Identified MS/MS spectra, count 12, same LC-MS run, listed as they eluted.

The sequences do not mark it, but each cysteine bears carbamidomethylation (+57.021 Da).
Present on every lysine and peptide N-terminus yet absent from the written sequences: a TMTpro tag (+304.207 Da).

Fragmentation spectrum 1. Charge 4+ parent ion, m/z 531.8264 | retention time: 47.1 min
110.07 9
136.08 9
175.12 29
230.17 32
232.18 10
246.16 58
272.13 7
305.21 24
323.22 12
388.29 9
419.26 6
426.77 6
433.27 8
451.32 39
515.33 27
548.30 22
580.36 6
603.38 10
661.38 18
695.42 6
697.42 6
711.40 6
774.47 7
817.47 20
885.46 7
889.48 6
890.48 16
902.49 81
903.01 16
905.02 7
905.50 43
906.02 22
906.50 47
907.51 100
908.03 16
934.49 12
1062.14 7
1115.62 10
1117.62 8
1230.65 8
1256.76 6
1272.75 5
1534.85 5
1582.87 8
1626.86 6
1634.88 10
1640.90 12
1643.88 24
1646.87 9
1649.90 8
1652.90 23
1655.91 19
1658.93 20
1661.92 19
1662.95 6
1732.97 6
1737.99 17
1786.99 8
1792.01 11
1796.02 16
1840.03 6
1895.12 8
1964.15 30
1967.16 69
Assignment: KDKEMEK, probability 0.90
Explained peaks: tag ion (305.21), b2 2+ (426.77), y1 (451.32), y2 (580.36), y3 (711.40), y5 (1272.75)

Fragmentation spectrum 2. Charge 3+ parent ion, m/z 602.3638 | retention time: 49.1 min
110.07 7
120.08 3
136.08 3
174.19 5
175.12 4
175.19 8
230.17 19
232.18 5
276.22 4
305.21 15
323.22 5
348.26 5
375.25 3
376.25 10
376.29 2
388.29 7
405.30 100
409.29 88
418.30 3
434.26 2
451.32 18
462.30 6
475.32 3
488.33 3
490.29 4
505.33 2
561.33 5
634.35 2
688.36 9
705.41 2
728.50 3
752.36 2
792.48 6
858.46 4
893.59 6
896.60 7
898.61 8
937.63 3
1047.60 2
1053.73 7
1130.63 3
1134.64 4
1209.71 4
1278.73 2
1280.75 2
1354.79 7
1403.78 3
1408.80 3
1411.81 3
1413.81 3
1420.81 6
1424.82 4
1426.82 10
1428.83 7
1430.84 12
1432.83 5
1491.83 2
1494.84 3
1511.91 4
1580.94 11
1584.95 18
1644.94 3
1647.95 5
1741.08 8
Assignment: ANM[Oxidation]DGLKK, probability 0.90
Explained peaks: tag ion (305.21), a1 (348.26), b1 (376.25), y1 (451.32), a2 (462.30), b2 (490.29), b4-CH4SO (688.36), b4 (752.36), b6-CH4SO (858.46), y4 (1053.73), y7-H2O (1411.81)

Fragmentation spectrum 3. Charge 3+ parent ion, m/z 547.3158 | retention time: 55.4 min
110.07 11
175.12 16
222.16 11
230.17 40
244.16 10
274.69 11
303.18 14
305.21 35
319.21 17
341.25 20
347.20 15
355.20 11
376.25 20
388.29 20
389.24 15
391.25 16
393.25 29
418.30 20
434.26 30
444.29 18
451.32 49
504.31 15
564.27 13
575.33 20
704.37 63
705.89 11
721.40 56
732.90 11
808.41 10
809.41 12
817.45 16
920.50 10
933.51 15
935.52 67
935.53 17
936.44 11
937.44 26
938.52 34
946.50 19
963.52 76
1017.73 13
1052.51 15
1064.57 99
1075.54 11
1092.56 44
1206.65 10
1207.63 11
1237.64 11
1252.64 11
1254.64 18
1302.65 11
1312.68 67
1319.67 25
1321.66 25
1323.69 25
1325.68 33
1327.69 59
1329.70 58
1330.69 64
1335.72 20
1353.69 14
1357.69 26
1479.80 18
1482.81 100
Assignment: RMEIEEPK, probability 0.99
Explained peaks: y2 2+ (274.69), tag ion (305.21), y1 (451.32), b2-NH3 (575.33), b3-NH3 (704.37), b3 (721.40), b4-NH3 (817.45), a5 (935.53), b5-NH3 (946.50), b5 (963.52), a6 (1064.57), b6-NH3 (1075.54), b6 (1092.56)

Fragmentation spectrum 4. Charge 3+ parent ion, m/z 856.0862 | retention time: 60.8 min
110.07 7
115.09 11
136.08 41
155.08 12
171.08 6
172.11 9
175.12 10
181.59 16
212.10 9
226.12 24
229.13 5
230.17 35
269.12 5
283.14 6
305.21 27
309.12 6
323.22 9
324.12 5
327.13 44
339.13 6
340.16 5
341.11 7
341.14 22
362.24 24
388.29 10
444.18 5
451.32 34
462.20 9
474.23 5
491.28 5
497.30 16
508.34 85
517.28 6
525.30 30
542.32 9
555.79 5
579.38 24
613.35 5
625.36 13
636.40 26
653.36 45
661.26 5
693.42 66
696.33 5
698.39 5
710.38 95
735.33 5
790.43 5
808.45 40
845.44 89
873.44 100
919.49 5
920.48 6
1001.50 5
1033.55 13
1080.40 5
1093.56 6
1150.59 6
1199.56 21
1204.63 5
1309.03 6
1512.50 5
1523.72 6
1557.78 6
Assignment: GYQGYPGGDYGGGPQDGGAGK, probability 0.99
Explained peaks: imm(Y) (136.08), PG internal (155.08), PGG internal (212.10), PQ internal (226.12), GGGP internal (269.12), GPQ internal (283.14), tag ion (305.21), PGGD internal (327.13), GGPQ internal (340.16), PQD internal (341.14), b1 (362.24), y1 (451.32), a2 (497.30), y2 (508.34), y8 2+ (517.28), b2 (525.30), y3 (579.38), a3 (625.36), y4 (636.40), b3 (653.36), y5 (693.42), b4 (710.38), y6-H2O (790.43), y6 (808.45), a5 (845.44), b5 (873.44), y7-NH3 (919.49), y8 (1033.55), b9 (1199.56), y11 (1204.63)

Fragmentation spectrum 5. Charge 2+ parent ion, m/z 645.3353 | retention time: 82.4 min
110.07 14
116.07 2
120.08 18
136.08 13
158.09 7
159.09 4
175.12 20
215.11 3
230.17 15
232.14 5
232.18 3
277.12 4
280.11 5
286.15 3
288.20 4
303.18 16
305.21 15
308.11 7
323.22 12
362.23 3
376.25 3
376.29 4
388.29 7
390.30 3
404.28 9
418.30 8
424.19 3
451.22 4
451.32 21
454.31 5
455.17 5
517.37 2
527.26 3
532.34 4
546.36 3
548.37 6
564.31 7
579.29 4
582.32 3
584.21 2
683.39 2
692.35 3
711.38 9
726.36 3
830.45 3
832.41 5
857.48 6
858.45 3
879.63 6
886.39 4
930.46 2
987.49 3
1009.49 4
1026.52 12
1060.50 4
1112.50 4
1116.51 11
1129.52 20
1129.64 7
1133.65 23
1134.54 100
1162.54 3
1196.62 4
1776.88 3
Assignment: VCFFEAGR, probability 0.99
Explained peaks: imm(F) (120.08), y1-NH3 (158.09), y1 (175.12), y2-NH3 (215.11), y2 (232.14), y3-NH3 (286.15), y3 (303.18), tag ion (305.21), a1 (376.29), b1 (404.28), FFE internal (424.19), CFF internal (455.17), b2 (564.31), y5 (579.29), CFFE internal (584.21), a3 (683.39), b3 (711.38), y6 (726.36), a4 (830.45), b4 (858.45), y7 (886.39), b5 (987.49)

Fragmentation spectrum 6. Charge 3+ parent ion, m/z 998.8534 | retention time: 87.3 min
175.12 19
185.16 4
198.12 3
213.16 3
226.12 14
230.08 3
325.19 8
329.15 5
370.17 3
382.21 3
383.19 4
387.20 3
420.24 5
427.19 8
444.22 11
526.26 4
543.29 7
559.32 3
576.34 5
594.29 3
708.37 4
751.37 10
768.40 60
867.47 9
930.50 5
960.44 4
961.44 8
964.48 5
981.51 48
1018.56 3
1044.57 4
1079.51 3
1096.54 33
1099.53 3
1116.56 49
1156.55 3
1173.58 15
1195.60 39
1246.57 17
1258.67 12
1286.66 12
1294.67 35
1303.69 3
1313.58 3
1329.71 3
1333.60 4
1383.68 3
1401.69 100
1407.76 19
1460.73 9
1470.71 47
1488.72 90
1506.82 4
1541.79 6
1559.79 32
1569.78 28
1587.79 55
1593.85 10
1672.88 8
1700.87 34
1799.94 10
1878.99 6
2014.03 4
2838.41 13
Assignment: DRPQEADGIDSVIVVDNVPQVGPDR, probability 0.99
Explained peaks: y1 (175.12), VI-CO internal (185.16), PQ-CO internal (198.12), VI internal (213.16), PQ internal (226.12), DN internal (230.08), VPQ internal (325.19), QEA internal (329.15), y3-NH3 (370.17), PQVG internal (382.21), y3 (387.20), b1 (420.24), y4-NH3 (427.19), y4 (444.22), y5-NH3 (526.26), y5 (543.29), b2-NH3 (559.32), b2 (576.34), PQVGPD internal (594.29), y7-NH3 (751.37), y7 (768.40), y8 (867.47), b5 (930.50), y9-NH3 (964.48), y9 (981.51), y10-NH3 (1079.51), y10 (1096.54), b7-NH3 (1099.53), b7 (1116.56), b8-NH3 (1156.55), b8 (1173.58), y11 (1195.60), a9 (1258.67), b9 (1286.66), y12 (1294.67), b10-H2O (1383.68), b10 (1401.69), y13 (1407.76), a11 (1460.73), b11-H2O (1470.71), b11 (1488.72), y14 (1506.82), a12 (1559.79), b12-H2O (1569.78), b12 (1587.79), y15 (1593.85), a13 (1672.88), b13 (1700.87), b14 (1799.94), y18 (1878.99), b16 (2014.03)

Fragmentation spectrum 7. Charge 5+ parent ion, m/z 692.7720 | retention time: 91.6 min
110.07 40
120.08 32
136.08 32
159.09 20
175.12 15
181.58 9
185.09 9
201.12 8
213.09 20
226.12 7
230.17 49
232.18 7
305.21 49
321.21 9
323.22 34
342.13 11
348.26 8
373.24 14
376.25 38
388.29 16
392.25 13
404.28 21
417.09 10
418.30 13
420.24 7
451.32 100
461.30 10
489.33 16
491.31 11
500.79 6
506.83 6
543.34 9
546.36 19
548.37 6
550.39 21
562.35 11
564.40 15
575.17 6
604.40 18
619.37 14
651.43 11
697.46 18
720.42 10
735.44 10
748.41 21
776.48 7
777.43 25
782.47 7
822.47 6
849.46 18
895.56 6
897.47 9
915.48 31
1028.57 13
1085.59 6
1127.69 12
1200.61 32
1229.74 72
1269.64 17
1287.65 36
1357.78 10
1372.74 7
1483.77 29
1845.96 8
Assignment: HSTGIDIGDSLTIPDEFTEDEKK, probability 0.90
Explained peaks: imm(H) (110.07), imm(F) (120.08), tag ion (305.21), PDE internal (342.13), y1 (451.32), y3 2+ (506.83), b6-H2O (897.47), b6 (915.48), b7 (1028.57), b8 (1085.59), y4 (1127.69), b9 (1200.61), b10-H2O (1269.64), b10 (1287.65), y6 (1357.78), b12-H2O (1483.77), y10 (1845.96)
Probable second peptide in the scan: SVLMSLK, charge 2, m/z 693.44; its peaks: b2 (491.31), y2 (564.40), b3 (604.40), y3 (651.43), b4 (735.44), y4 (782.47), b5 (822.47), y5 (895.56)

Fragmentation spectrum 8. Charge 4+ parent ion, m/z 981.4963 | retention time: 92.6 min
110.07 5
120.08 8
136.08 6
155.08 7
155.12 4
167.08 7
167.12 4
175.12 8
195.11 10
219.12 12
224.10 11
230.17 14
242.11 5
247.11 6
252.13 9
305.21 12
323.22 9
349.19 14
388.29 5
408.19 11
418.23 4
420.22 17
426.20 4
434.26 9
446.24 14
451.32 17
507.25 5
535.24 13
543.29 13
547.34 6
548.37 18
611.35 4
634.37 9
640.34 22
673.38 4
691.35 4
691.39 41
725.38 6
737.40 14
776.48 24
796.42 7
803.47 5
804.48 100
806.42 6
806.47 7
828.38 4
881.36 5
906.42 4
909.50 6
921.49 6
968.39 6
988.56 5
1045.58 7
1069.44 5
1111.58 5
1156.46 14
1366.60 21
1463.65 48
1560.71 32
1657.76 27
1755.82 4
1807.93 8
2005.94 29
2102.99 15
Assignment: ELSGLPSGPSVGSGPPPPPPGPPPPPISTSSGSDDSASR, probability 0.99
Explained peaks: GP internal (155.08), PP-CO internal (167.12), y1 (175.12), PP internal (195.11), PSG-H2O internal (224.10), PSG internal (242.11), GPP internal (252.13), tag ion (305.21), GPPP internal (349.19), y4 (420.22), PSGPS internal (426.20), b1 (434.26), PPPPG internal (446.24), y5 (535.24), PPPPPG internal (543.29), b2 (547.34), b3 (634.37), b4-H2O (673.38), b4 (691.39), a5 (776.48), b5 (804.48), y9 (881.36), y19 2+ (906.42), y10 (968.39), b7 (988.56), b8 (1045.58), y11 (1069.44), y12 (1156.46), y14 (1366.60), y15 (1463.65), y16 (1560.71), y17 (1657.76), y21 (2005.94), y22 (2102.99)

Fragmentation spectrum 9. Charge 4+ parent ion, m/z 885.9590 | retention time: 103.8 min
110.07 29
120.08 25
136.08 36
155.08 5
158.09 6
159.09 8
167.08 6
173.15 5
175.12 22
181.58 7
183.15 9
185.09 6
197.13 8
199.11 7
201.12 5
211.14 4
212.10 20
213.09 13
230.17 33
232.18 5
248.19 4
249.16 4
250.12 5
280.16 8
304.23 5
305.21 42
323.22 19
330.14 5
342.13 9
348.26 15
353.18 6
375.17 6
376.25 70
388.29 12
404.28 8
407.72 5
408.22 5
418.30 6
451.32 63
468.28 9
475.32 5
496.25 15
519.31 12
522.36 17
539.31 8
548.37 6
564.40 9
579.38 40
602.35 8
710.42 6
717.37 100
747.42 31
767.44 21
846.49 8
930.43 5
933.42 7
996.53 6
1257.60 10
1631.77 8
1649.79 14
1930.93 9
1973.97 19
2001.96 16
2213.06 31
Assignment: APEDPLSMSCTRPPSAPNYLTAIGMGAK, probability 0.90
Explained peaks: imm(Y) (136.08), PS-H2O internal (167.08), PL-CO internal (183.15), PS internal (185.09), LS internal (201.12), PL internal (211.14), PN internal (212.10), DP internal (213.09), tag ion (305.21), PED internal (342.13), a1 (348.26), PPSA internal (353.18), PNY internal (375.17), b1 (376.25), y1 (451.32), y2 (522.36), y3 (579.38), b3 (602.35), y4 (710.42), b4 (717.37), y5 (767.44), b7-H2O (996.53), b12 (1649.79), b15 (1930.93), a16 (1973.97), b16 (2001.96), b18 (2213.06)

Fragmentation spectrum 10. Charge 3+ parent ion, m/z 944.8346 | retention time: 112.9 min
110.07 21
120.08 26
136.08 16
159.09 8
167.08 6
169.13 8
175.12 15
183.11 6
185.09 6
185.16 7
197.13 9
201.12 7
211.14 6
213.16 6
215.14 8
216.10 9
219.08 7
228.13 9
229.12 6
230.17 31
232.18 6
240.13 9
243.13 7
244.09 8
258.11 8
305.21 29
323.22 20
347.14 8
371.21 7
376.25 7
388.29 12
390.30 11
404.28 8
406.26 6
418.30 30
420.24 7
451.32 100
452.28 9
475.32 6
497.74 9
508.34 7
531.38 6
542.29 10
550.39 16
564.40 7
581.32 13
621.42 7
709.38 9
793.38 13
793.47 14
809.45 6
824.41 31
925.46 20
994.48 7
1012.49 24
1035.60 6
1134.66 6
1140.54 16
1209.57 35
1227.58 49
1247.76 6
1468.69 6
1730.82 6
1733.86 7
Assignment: FEQDTSQSMQVLVEIDQVK, probability 0.99
Explained peaks: imm(F) (120.08), VL-CO internal (185.16), VE-CO internal (201.12), VL internal (213.16), EI-CO internal (215.14), SQ internal (216.10), SM internal (219.08), QV internal (228.13), VE internal (229.12), EI internal (243.13), QD internal (244.09), EQ internal (258.11), tag ion (305.21), QSM internal (347.14), y1 (451.32), b1 (452.28), y2 (550.39), b2 (581.32), b3 (709.38), y4 (793.47), b4 (824.41), b5 (925.46), b6-H2O (994.48), b6 (1012.49), y6 (1035.60), y7 (1134.66), b7 (1140.54), b8-H2O (1209.57), b8 (1227.58), y8 (1247.76)

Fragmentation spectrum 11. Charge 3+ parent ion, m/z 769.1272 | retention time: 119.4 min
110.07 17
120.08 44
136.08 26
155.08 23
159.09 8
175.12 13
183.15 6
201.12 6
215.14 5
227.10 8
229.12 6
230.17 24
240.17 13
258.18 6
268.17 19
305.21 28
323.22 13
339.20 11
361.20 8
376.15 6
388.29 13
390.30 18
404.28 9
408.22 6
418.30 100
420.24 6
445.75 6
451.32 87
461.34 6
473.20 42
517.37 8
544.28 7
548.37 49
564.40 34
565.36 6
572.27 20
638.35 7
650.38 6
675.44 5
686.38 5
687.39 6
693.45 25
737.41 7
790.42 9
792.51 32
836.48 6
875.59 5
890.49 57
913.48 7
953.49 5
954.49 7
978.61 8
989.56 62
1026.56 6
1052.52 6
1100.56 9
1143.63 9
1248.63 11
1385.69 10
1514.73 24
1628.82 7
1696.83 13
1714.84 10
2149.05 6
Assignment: LPPYDVPGIASVVELK, probability 0.99
Explained peaks: imm(Y) (136.08), PG internal (155.08), VE-CO internal (201.12), VE internal (229.12), PGI internal (268.17), tag ion (305.21), PGIA internal (339.20), PYD internal (376.15), a1 (390.30), b1 (418.30), y1 (451.32), PPYD internal (473.20), y2 (564.40), PPYDV internal (572.27), y3-H2O (675.44), y3 (693.45), y4 (792.51), b5 (890.49), y6 (978.61), b6 (989.56), b8 (1143.63)

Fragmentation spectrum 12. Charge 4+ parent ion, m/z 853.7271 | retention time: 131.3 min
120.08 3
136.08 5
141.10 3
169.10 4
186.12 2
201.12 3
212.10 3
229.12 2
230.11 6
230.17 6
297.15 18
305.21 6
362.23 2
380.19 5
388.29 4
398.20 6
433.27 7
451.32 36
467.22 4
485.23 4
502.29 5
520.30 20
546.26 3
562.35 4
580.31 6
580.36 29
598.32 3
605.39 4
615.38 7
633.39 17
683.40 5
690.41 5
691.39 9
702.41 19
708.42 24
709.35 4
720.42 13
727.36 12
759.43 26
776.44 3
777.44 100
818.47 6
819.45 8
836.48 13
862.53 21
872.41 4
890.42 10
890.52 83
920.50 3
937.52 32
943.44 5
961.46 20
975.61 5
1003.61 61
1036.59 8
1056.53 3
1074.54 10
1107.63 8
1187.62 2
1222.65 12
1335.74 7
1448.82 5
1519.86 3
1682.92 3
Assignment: GASLSGLLPAQTSLEYALLDAVTQQEK, probability 0.99
Explained peaks: imm(Y) (136.08), PA-CO internal (141.10), PA internal (169.10), SL internal (201.12), QT-H2O internal (212.10), LD internal (229.12), QT internal (230.11), PAQ internal (297.15), tag ion (305.21), b1 (362.23), PAQT internal (398.20), b2 (433.27), y1 (451.32), PAQTS internal (485.23), b3-H2O (502.29), b3 (520.30), y2-H2O (562.35), y2 (580.36), PAQTSL internal (598.32), a4 (605.39), b4-H2O (615.38), b4 (633.39), y3-H2O (690.41), y3-NH3 (691.39), b5-H2O (702.41), y3 (708.42), b5 (720.42), b6-H2O (759.43), b6 (777.44), y4-H2O (818.47), y4-NH3 (819.45), y4 (836.48), a7 (862.53), b7 (890.52), y5-NH3 (920.50), y5 (937.52), a8 (975.61), b8 (1003.61), y6 (1036.59), y7 (1107.63), y8 (1222.65), y9 (1335.74), y10 (1448.82), y11 (1519.86), y12 (1682.92)

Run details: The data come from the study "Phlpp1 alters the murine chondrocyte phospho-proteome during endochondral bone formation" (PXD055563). organism=Mus musculus. Conditions of this sample: material: chondrocytes; extract: total protein (unenriched); fraction: 11. The peptides result from digestion with trypsin. Which instrument? Orbitrap Fusion Lumos.